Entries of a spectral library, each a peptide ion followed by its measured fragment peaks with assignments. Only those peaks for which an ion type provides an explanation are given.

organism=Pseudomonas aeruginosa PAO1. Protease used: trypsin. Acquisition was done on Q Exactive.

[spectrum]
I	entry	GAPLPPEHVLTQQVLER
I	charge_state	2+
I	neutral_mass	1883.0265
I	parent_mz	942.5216
ion 175.119: 3.6 y1, ion 183.149: 4.9 int PL-CO, ion 211.144: 3.4 int PL, ion 226.119: 23.6 b3, ion 773.421: 100.0 y13(2+), ion 873.482: 2.9 y7, ion 878.497: 3.3 y15(2+), ion 986.562: 8.3 y8, ion 1085.632: 7.9 y9, ion 1222.696: 4.0 y10
ion 1448.776: 13.3 y12, ion 1545.840: 37.7 y13
Probability correct: 99%